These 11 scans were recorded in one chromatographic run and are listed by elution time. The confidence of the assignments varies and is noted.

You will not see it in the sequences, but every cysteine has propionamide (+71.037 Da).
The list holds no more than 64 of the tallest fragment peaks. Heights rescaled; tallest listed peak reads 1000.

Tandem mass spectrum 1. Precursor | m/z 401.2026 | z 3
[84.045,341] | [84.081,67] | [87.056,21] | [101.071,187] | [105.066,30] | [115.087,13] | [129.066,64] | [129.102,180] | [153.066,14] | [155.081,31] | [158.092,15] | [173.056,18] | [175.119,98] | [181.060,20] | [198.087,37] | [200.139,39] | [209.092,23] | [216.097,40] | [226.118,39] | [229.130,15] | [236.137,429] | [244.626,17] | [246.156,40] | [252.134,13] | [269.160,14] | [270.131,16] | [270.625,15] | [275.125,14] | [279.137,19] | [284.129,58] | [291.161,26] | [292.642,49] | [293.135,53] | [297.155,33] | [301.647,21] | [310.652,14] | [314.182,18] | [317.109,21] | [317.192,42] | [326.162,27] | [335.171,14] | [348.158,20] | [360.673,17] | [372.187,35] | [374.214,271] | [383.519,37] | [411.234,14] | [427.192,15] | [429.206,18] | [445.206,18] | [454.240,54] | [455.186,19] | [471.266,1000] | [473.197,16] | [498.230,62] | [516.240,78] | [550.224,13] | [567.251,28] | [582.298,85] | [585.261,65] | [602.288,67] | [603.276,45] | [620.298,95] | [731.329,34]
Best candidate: AKGN(+0.98)GSSQPGAAR (confidence 0.95)
Molecular formula: C47H80N18O19
Monoisotopic mass: 1200.5847 Da
Mass error: +1.0 ppm
Cleavages seen: 10 of 12
Protein match: Ras-related protein Rab-21 (RAB21, Q17R06)
Observed mass: 1200.586 Da
Annotation:
[84.045,341] <imm Q-NH3> | [84.081,67] <imm K-NH3> | [87.056,21] <n/a> | [101.071,187] <imm Q> | [105.066,30] <n/a> | [115.087,13] <n/a> | [129.066,64] <GA internal> | [129.102,180] <n/a> | [153.066,14] <n/a> | [155.081,31] <PG internal> | [158.092,15] <y1-NH3> | [173.056,18] <GN(+0.98) internal> | [175.119,98] <y1> | [181.060,20] <n/a> | [198.087,37] <SQ-H2O internal> | [200.139,39] <b2> | [209.092,23] <n/a> | [216.097,40] <SQ internal> | [226.118,39] <QP internal> | [229.130,15] <y2-NH3> | [236.137,429] <y5^2+> | [244.626,17] <n/a> | [246.156,40] <y2> | [252.134,13] <n/a> | [269.160,14] <n/a> | [270.131,16] <n/a> | [270.625,15] <n/a> | [275.125,14] <n/a> | [279.137,19] <n/a> | [284.129,58] <n/a> | [291.161,26] <n/a> | [292.642,49] <n/a> | [293.135,53] <b7-H2O^2+> | [297.155,33] <PGAA internal> | [301.647,21] <n/a> | [310.652,14] <n/a> | [314.182,18] <n/a> | [317.109,21] <GN(+0.98)GS internal> | [317.192,42] <y3> | [326.162,27] <n/a> | [335.171,14] <y7-NH3^2+> | [348.158,20] <n/a> | [360.673,17] <n/a> | [372.187,35] <b4> | [374.214,271] <y4> | [383.519,37] <n/a> | [411.234,14] <n/a> | [427.192,15] <n/a> | [429.206,18] <b5> | [445.206,18] <n/a> | [454.240,54] <y5-NH3> | [455.186,19] <n/a> | [471.266,1000] <y5> | [473.197,16] <n/a> | [498.230,62] <b6-H2O> | [516.240,78] <b6> | [550.224,13] <n/a> | [567.251,28] <n/a> | [582.298,85] <y6-NH3> | [585.261,65] <b7-H2O> | [602.288,67] <n/a> | [603.276,45] <b7> | [620.298,95] <n/a> | [731.329,34] <b8>

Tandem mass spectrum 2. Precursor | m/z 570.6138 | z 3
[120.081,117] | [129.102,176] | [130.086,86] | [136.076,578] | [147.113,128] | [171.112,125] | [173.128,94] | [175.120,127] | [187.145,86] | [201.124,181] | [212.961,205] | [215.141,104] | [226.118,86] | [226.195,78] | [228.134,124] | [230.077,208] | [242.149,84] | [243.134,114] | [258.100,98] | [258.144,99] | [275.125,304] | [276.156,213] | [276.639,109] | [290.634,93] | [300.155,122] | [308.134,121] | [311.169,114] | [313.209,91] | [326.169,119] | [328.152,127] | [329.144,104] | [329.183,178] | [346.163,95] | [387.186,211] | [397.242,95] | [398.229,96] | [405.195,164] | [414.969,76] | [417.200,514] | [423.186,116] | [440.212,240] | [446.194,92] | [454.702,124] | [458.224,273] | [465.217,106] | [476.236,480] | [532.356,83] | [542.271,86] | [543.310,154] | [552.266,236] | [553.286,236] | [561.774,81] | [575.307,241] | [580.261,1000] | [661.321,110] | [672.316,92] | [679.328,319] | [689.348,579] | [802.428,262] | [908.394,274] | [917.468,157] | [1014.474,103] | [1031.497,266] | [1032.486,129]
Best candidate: HHAAYVNN(+0.98)LNVAEEK (confidence 0.90); or HHAAYVN(+0.98)NLNVAEEK (confidence 0.10)
The doubt is over which residue is modified.
Molecular formula: C74H112N22O25
Monoisotopic mass: 1708.8169 Da
Mass error: +1.6 ppm
Cleavages seen: 13 of 14
Protein match: Superoxide dismutase [Mn], mitochondrial (SOD2, P41976)
Observed mass: 1708.820 Da
Annotation (best match):
[120.081,117] <n/a> | [129.102,176] <y1-H2O> | [130.086,86] <y1-NH3> | [136.076,578] <imm Y> | [147.113,128] <y1> | [171.112,125] <VA internal> | [173.128,94] <n/a> | [175.120,127] <n/a> | [187.145,86] <n/a> | [201.124,181] <n/a> | [212.961,205] <n/a> | [215.141,104] <n/a> | [226.118,86] <n/a> | [226.195,78] <n/a> | [228.134,124] <LN internal> | [230.077,208] <NN(+0.98) internal> | [242.149,84] <n/a> | [243.134,114] <n/a> | [258.100,98] <n/a> | [258.144,99] <y2-H2O> | [275.125,304] <b2> | [276.156,213] <y2> | [276.639,109] <n/a> | [290.634,93] <b5^2+> | [300.155,122] <VAE internal> | [308.134,121] <n/a> | [311.169,114] <n/a> | [313.209,91] <n/a> | [326.169,119] <n/a> | [328.152,127] <b3-H2O> | [329.144,104] <VNN(+0.98) internal> | [329.183,178] <n/a> | [346.163,95] <b3> | [387.186,211] <y3-H2O> | [397.242,95] <n/a> | [398.229,96] <n/a> | [405.195,164] <y3> | [414.969,76] <n/a> | [417.200,514] <b4> | [423.186,116] <n/a> | [440.212,240] <n/a> | [446.194,92] <b8-NH3^2+> | [454.702,124] <b8^2+> | [458.224,273] <y4-H2O> | [465.217,106] <n/a> | [476.236,480] <y4> | [532.356,83] <n/a> | [542.271,86] <n/a> | [543.310,154] <n/a> | [552.266,236] <a5> | [553.286,236] <n/a> | [561.774,81] <n/a> | [575.307,241] <y5> | [580.261,1000] <b5> | [661.321,110] <b6-H2O> | [672.316,92] <y6-NH3> | [679.328,319] <b6> | [689.348,579] <y6> | [802.428,262] <y7> | [908.394,274] <b8> | [917.468,157] <y8> | [1014.474,103] <y9-NH3> | [1031.497,266] <y9> | [1032.486,129] <n/a>

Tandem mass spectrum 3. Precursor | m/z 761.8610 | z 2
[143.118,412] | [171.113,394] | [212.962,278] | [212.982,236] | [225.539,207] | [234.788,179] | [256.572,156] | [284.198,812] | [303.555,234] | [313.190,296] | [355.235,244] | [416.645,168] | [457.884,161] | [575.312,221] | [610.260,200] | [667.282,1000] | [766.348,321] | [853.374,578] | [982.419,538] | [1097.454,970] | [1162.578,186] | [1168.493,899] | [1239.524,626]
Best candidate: GILAADESVGTM(+31.99)GNR (confidence 0.85)
Molecular formula: C60H103N19O25S
Monoisotopic mass: 1521.7093 Da
Mass error: -1.2 ppm
Cleavages seen: 9 of 14
Protein match: Fructose-bisphosphate aldolase B (ALDOB, Q3T0S5)
Observed mass: 1521.707 Da
Annotation:
[143.118,412] <a2> | [171.113,394] <b2> | [212.962,278] <n/a> | [212.982,236] <n/a> | [225.539,207] <n/a> | [234.788,179] <n/a> | [256.572,156] <n/a> | [284.198,812] <b3> | [303.555,234] <n/a> | [313.190,296] <n/a> | [355.235,244] <b4> | [416.645,168] <n/a> | [457.884,161] <n/a> | [575.312,221] <n/a> | [610.260,200] <y5> | [667.282,1000] <y6> | [766.348,321] <y7> | [853.374,578] <y8> | [982.419,538] <y9> | [1097.454,970] <y10> | [1162.578,186] <n/a> | [1168.493,899] <y11> | [1239.524,626] <y12>

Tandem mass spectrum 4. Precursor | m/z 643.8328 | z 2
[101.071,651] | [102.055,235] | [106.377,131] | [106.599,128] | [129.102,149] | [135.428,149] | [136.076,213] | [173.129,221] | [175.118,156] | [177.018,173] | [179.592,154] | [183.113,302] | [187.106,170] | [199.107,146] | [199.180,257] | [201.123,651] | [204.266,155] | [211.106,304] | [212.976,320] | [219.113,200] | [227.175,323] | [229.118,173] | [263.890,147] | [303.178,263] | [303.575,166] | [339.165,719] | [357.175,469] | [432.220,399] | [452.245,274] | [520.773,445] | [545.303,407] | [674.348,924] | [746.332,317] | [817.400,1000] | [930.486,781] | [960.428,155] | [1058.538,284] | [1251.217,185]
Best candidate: EVQLE(+14.02)ELEAGR (confidence 0.90)
Molecular formula: C54H91N15O21
Monoisotopic mass: 1285.6514 Da
Mass error: -0.3 ppm
Cleavages seen: 8 of 10
Protein match: Galactokinase (GALK1, A6H768)
Observed mass: 1285.651 Da
Annotation:
[101.071,651] <imm Q> | [102.055,235] <a1> | [106.377,131] <n/a> | [106.599,128] <n/a> | [129.102,149] <n/a> | [135.428,149] <n/a> | [136.076,213] <n/a> | [173.129,221] <n/a> | [175.118,156] <y1> | [177.018,173] <n/a> | [179.592,154] <n/a> | [183.113,302] <n/a> | [187.106,170] <n/a> | [199.107,146] <n/a> | [199.180,257] <n/a> | [201.123,651] <a2> | [204.266,155] <n/a> | [211.106,304] <b2-H2O> | [212.976,320] <n/a> | [219.113,200] <n/a> | [227.175,323] <n/a> | [229.118,173] <b2> | [263.890,147] <n/a> | [303.178,263] <y3> | [303.575,166] <n/a> | [339.165,719] <b3-H2O> | [357.175,469] <b3> | [432.220,399] <y4> | [452.245,274] <b4-H2O> | [520.773,445] <y9-H2O^2+> | [545.303,407] <y5> | [674.348,924] <y6> | [746.332,317] <n/a> | [817.400,1000] <y7> | [930.486,781] <y8> | [960.428,155] <n/a> | [1058.538,284] <y9> | [1251.217,185] <n/a>

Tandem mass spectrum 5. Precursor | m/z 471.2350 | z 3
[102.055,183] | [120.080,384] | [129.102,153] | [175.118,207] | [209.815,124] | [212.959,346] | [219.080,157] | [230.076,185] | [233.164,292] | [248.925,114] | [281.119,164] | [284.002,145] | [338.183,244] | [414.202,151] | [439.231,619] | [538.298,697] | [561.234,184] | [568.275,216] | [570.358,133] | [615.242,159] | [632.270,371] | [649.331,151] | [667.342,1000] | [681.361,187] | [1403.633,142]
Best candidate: N(+0.98)NIAM(+15.99)ALEVTYR (confidence 0.90); or NN(+0.98)IAM(+15.99)ALEVTYR (confidence 0.10)
The doubt is over which residue is modified.
Molecular formula: C60H98N16O21S
Monoisotopic mass: 1410.6813 Da
Mass error: +1.3 ppm
Cleavages seen: 9 of 11
Observed mass: 1410.683 Da
Annotation (best match):
[102.055,183] <imm E> | [120.080,384] <n/a> | [129.102,153] <n/a> | [175.118,207] <y1> | [209.815,124] <n/a> | [212.959,346] <n/a> | [219.080,157] <AM(+15.99) internal> | [230.076,185] <b2> | [233.164,292] <n/a> | [248.925,114] <n/a> | [281.119,164] <n/a> | [284.002,145] <n/a> | [338.183,244] <y2> | [414.202,151] <b4> | [439.231,619] <y3> | [538.298,697] <y4> | [561.234,184] <b5> | [568.275,216] <b6-CH4SO> | [570.358,133] <n/a> | [615.242,159] <b6-NH3> | [632.270,371] <b6> | [649.331,151] <y5-H2O> | [667.342,1000] <y5> | [681.361,187] <b7-CH4SO> | [1403.633,142] <n/a>

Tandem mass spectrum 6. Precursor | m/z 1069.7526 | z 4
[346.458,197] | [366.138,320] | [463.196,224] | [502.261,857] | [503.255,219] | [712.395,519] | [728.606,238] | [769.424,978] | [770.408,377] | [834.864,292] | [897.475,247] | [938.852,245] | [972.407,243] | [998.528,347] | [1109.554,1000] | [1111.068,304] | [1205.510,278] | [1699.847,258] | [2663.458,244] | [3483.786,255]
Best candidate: LISM(+15.99)NEEEGADYINANYIPGYNSPQEYIATQGPLPETR with an M+2 precursor (confidence 0.55)
Observed mass: 4274.981 Da (M+2 peak)
Annotation:
[346.458,197] <n/a> | [366.138,320] <n/a> | [463.196,224] <NANY internal> | [502.261,857] <y4> | [503.255,219] <n/a> | [712.395,519] <y6> | [728.606,238] <n/a> | [769.424,978] <y7> | [770.408,377] <n/a> | [834.864,292] <n/a> | [897.475,247] <y8> | [938.852,245] <n/a> | [972.407,243] <n/a> | [998.528,347] <y9> | [1109.554,1000] <y20^2+> | [1111.068,304] <n/a> | [1205.510,278] <b11> | [1699.847,258] <y15> | [2663.458,244] <n/a> | [3483.786,255] <n/a>

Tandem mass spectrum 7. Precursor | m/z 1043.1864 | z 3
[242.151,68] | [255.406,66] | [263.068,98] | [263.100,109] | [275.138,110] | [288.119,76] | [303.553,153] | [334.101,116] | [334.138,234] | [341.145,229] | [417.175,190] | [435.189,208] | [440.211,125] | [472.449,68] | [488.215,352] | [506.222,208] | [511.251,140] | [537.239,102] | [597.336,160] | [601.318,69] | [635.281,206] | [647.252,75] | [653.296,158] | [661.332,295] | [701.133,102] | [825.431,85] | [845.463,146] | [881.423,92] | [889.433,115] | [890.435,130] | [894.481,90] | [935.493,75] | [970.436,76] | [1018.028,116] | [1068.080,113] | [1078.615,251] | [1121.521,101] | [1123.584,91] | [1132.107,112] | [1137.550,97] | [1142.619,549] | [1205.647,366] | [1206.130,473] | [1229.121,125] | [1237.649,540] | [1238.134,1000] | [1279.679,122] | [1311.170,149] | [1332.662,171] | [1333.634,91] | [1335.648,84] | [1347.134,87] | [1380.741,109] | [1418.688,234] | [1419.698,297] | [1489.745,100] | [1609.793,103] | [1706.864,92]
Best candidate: TAFDAFPDQVAIQLNDTHPSLAIPELM(+15.99)R with an M+1 precursor (confidence 0.80); or TAFDAFPDQ(+0.98)VAIQLNDTHPSLAIPELM(+15.99)R (confidence 0.10)
Deamidation and a 13C precursor both add about 1 Da.
Protein match: Glycogen phosphorylase, liver form (PYGL, Q0VCM4)
Observed mass: 3126.537 Da (M+1 peak)
Annotation (best match):
[242.151,68] <n/a> | [255.406,66] <n/a> | [263.068,98] <n/a> | [263.100,109] <n/a> | [275.138,110] <n/a> | [288.119,76] <n/a> | [303.553,153] <n/a> | [334.101,116] <n/a> | [334.138,234] <AFD internal> | [341.145,229] <PDQ internal> | [417.175,190] <b4-H2O> | [435.189,208] <b4> | [440.211,125] <PDQV internal> | [472.449,68] <n/a> | [488.215,352] <b5-H2O> | [506.222,208] <b5> | [511.251,140] <PDQVA internal> | [537.239,102] <n/a> | [597.336,160] <y5-CH4SO> | [601.318,69] <n/a> | [635.281,206] <b6-H2O> | [647.252,75] <n/a> | [653.296,158] <b6> | [661.332,295] <y5> | [701.133,102] <n/a> | [825.431,85] <n/a> | [845.463,146] <y7> | [881.423,92] <n/a> | [889.433,115] <n/a> | [890.435,130] <n/a> | [894.481,90] <n/a> | [935.493,75] <n/a> | [970.436,76] <n/a> | [1018.028,116] <y18^2+> | [1068.080,113] <n/a> | [1078.615,251] <y10-CH4SO> | [1121.521,101] <n/a> | [1123.584,91] <n/a> | [1132.107,112] <n/a> | [1137.550,97] <n/a> | [1142.619,549] <y10> | [1205.647,366] <n/a> | [1206.130,473] <n/a> | [1229.121,125] <y22-NH3^2+> | [1237.649,540] <y22^2+> | [1238.134,1000] <n/a> | [1279.679,122] <y11> | [1311.170,149] <y23^2+> | [1332.662,171] <n/a> | [1333.634,91] <n/a> | [1335.648,84] <n/a> | [1347.134,87] <n/a> | [1380.741,109] <y12> | [1418.688,234] <n/a> | [1419.698,297] <n/a> | [1489.745,100] <n/a> | [1609.793,103] <y14> | [1706.864,92] <n/a>

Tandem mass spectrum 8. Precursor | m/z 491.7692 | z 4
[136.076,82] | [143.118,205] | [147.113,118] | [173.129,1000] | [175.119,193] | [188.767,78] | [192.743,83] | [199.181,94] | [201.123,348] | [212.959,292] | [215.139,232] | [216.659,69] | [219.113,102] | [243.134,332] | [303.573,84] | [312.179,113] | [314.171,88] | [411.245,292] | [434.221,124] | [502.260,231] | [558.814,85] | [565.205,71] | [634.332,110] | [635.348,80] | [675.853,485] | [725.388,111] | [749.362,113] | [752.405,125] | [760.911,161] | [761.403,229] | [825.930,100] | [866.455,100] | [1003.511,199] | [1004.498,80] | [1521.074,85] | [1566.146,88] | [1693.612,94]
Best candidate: SLLEAVSFLHNNNIVHR with an M+1 precursor (confidence 0.99)
Molecular formula: C87H139N27O25
Monoisotopic mass: 1962.0435 Da
Cleavages seen: 11 of 16
Protein match: Phosphorylase b kinase gamma catalytic chain, liver/testis isoform (PHKG2, Q2KJ16)
Observed mass: 1963.048 Da (M+1 peak)
Annotation:
[136.076,82] <n/a> | [143.118,205] <n/a> | [147.113,118] <n/a> | [173.129,1000] <a2> | [175.119,193] <y1> | [188.767,78] <n/a> | [192.743,83] <n/a> | [199.181,94] <n/a> | [201.123,348] <b2> | [212.959,292] <n/a> | [215.139,232] <LE-CO internal> | [216.659,69] <n/a> | [219.113,102] <n/a> | [243.134,332] <LE internal> | [303.573,84] <n/a> | [312.179,113] <y2> | [314.171,88] <LEA internal> | [411.245,292] <y3> | [434.221,124] <n/a> | [502.260,231] <y8^2+> | [558.814,85] <y9^2+> | [565.205,71] <n/a> | [634.332,110] <n/a> | [635.348,80] <n/a> | [675.853,485] <y11^2+> | [725.388,111] <y12^2+> | [749.362,113] <n/a> | [752.405,125] <y6> | [760.911,161] <y13^2+> | [761.403,229] <n/a> | [825.930,100] <n/a> | [866.455,100] <y7> | [1003.511,199] <y8> | [1004.498,80] <n/a> | [1521.074,85] <n/a> | [1566.146,88] <n/a> | [1693.612,94] <n/a>

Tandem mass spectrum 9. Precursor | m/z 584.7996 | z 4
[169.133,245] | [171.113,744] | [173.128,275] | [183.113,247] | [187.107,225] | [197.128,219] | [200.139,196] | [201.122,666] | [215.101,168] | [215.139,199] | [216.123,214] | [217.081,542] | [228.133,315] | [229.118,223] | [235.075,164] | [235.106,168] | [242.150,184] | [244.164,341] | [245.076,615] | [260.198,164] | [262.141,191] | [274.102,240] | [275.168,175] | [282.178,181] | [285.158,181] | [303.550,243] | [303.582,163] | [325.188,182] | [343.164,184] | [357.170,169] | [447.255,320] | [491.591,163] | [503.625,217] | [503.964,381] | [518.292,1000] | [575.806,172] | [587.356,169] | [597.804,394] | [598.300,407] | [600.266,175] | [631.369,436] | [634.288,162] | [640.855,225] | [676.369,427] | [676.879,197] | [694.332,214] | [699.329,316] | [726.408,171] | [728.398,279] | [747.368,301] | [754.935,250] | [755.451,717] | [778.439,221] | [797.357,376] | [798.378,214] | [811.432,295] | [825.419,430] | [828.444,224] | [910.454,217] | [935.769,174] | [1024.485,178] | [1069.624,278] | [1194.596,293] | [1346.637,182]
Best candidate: GTDLWLGVDALGLNIYEKDDK with an M+1 precursor (confidence 0.90)
Molecular formula: C105H163N25O35
Monoisotopic mass: 2334.1743 Da
Cleavages seen: 8 of 20
Protein match: Ezrin (EZR, P31976)
Observed mass: 2335.169 Da (M+1 peak)
Annotation:
[169.133,245] <n/a> | [171.113,744] <n/a> | [173.128,275] <n/a> | [183.113,247] <n/a> | [187.107,225] <n/a> | [197.128,219] <n/a> | [200.139,196] <n/a> | [201.122,666] <n/a> | [215.101,168] <n/a> | [215.139,199] <n/a> | [216.123,214] <n/a> | [217.081,542] <n/a> | [228.133,315] <n/a> | [229.118,223] <n/a> | [235.075,164] <n/a> | [235.106,168] <n/a> | [242.150,184] <n/a> | [244.164,341] <n/a> | [245.076,615] <n/a> | [260.198,164] <n/a> | [262.141,191] <y2> | [274.102,240] <b3> | [275.168,175] <n/a> | [282.178,181] <n/a> | [285.158,181] <n/a> | [303.550,243] <n/a> | [303.582,163] <n/a> | [325.188,182] <n/a> | [343.164,184] <n/a> | [357.170,169] <n/a> | [447.255,320] <n/a> | [491.591,163] <n/a> | [503.625,217] <n/a> | [503.964,381] <n/a> | [518.292,1000] <n/a> | [575.806,172] <n/a> | [587.356,169] <n/a> | [597.804,394] <y10^2+> | [598.300,407] <y10^2+ M+1> | [600.266,175] <n/a> | [631.369,436] <n/a> | [634.288,162] <n/a> | [640.855,225] <n/a> | [676.369,427] <n/a> | [676.879,197] <n/a> | [694.332,214] <n/a> | [699.329,316] <n/a> | [726.408,171] <n/a> | [728.398,279] <n/a> | [747.368,301] <y13^2+> | [754.935,250] <n/a> | [755.451,717] <n/a> | [778.439,221] <n/a> | [797.357,376] <y6> | [798.378,214] <n/a> | [811.432,295] <n/a> | [825.419,430] <y15^2+> | [828.444,224] <n/a> | [910.454,217] <y7> | [935.769,174] <n/a> | [1024.485,178] <y8> | [1069.624,278] <n/a> | [1194.596,293] <y10> | [1346.637,182] <n/a>

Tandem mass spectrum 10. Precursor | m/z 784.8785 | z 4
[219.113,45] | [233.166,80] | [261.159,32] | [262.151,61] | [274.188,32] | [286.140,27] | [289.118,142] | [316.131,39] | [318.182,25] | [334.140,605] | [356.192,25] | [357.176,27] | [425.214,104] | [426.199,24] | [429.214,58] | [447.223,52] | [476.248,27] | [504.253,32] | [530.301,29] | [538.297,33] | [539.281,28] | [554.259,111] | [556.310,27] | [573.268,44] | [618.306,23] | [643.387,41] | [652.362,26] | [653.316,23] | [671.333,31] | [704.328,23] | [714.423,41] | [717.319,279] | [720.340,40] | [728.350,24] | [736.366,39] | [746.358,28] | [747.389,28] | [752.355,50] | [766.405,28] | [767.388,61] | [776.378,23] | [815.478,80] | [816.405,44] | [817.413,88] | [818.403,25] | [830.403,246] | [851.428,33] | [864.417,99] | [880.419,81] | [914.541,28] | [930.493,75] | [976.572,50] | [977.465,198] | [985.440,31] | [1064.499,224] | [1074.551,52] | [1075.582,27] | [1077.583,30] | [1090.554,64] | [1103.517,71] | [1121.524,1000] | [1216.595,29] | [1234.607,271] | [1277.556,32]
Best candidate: AFADALEVIPMALAENSGMNPIQTM(+15.99)TEVR with an M+1 precursor (confidence 0.35); or AFADALEVIPMALAENSGM(+15.99)NPIQTMTEVR with an M+1 precursor (confidence 0.05)
The doubt is over which residue is modified.
Observed mass: 3135.485 Da (M+1 peak)
Annotation (best match):
[219.113,45] <b2> | [233.166,80] <n/a> | [261.159,32] <n/a> | [262.151,61] <a3> | [274.188,32] <y2> | [286.140,27] <n/a> | [289.118,142] <n/a> | [316.131,39] <n/a> | [318.182,25] <n/a> | [334.140,605] <n/a> | [356.192,25] <n/a> | [357.176,27] <n/a> | [425.214,104] <n/a> | [426.199,24] <n/a> | [429.214,58] <n/a> | [447.223,52] <n/a> | [476.248,27] <n/a> | [504.253,32] <n/a> | [530.301,29] <n/a> | [538.297,33] <n/a> | [539.281,28] <n/a> | [554.259,111] <n/a> | [556.310,27] <n/a> | [573.268,44] <n/a> | [618.306,23] <n/a> | [643.387,41] <n/a> | [652.362,26] <n/a> | [653.316,23] <n/a> | [671.333,31] <n/a> | [704.328,23] <n/a> | [714.423,41] <n/a> | [717.319,279] <n/a> | [720.340,40] <n/a> | [728.350,24] <n/a> | [736.366,39] <n/a> | [746.358,28] <n/a> | [747.389,28] <n/a> | [752.355,50] <y6> | [766.405,28] <n/a> | [767.388,61] <n/a> | [776.378,23] <n/a> | [815.478,80] <n/a> | [816.405,44] <n/a> | [817.413,88] <b8> | [818.403,25] <n/a> | [830.403,246] <n/a> | [851.428,33] <n/a> | [864.417,99] <n/a> | [880.419,81] <y7> | [914.541,28] <n/a> | [930.493,75] <b9> | [976.572,50] <n/a> | [977.465,198] <n/a> | [985.440,31] <n/a> | [1064.499,224] <n/a> | [1074.551,52] <n/a> | [1075.582,27] <n/a> | [1077.583,30] <n/a> | [1090.554,64] <y9> | [1103.517,71] <y20^2+> | [1121.524,1000] <n/a> | [1216.595,29] <n/a> | [1234.607,271] <n/a> | [1277.556,32] <n/a>

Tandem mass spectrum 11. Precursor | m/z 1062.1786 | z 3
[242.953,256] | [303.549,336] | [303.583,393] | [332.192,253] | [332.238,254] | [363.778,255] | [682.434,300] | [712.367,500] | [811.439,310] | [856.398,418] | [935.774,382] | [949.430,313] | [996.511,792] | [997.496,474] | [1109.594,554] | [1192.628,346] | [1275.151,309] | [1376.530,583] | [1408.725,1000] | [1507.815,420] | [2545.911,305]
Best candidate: HGLYGDNVEEM(+15.99)DWLVGEILNAVEEHGLK with an M+2 precursor (confidence 0.90)
Molecular formula: C140H212N36O47S
Monoisotopic mass: 3181.5026 Da
Cleavages seen: 8 of 27
Protein match: Sulfatase N-terminal domain-containing protein (LOC516494, A0ABI0NMJ8)
Observed mass: 3183.514 Da (M+2 peak)
Annotation:
[242.953,256] <n/a> | [303.549,336] <n/a> | [303.583,393] <n/a> | [332.192,253] <n/a> | [332.238,254] <n/a> | [363.778,255] <n/a> | [682.434,300] <n/a> | [712.367,500] <y6> | [811.439,310] <y7> | [856.398,418] <b8> | [935.774,382] <n/a> | [949.430,313] <n/a> | [996.511,792] <y9> | [997.496,474] <n/a> | [1109.594,554] <y10> | [1192.628,346] <n/a> | [1275.151,309] <n/a> | [1376.530,583] <b12> | [1408.725,1000] <y13> | [1507.815,420] <y14> | [2545.911,305] <n/a>

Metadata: Sample species: Bos taurus. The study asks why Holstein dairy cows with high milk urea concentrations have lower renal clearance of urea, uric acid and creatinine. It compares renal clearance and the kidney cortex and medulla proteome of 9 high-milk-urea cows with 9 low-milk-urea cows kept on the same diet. Sample conditions: strain: German Holstein; material: kidney cortex and medulla; medium: total mixed ration, 15% crude protein. Digestion protease: trypsin. Which instrument? Q Exactive HF.